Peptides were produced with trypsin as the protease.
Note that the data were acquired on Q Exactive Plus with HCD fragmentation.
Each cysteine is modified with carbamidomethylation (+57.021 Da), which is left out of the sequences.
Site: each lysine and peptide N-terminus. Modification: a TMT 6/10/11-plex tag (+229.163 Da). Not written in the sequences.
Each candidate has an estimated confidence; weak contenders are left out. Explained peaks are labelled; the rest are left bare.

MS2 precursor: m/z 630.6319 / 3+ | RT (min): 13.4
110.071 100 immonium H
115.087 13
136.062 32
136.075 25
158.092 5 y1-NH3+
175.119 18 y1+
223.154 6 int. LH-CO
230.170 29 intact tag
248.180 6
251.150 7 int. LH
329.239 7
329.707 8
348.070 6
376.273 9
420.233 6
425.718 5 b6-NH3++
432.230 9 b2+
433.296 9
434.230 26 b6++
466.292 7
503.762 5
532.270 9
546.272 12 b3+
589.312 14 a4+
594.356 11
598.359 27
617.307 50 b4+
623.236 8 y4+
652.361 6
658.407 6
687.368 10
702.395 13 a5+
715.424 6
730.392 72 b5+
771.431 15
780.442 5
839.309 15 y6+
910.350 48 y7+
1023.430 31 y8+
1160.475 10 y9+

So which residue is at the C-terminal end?
Arginine [R].

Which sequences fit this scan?
SDNALHLASEQCCR
Confidence: 0.99
Also possible: none

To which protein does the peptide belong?
Prickle planar cell polarity protein 2 (PRICKLE2, A0A8V0ZDQ5), residues 797 to 810.

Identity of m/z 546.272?
The identity of the m/z 546.272 peak is b3+: the first 3 residues (SDN), charge 1+.

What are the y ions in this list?
y1, y4, y6, y7, y8 and y9.

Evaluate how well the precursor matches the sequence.
The calculated m/z is 630.6314, so the error is +0.8 ppm.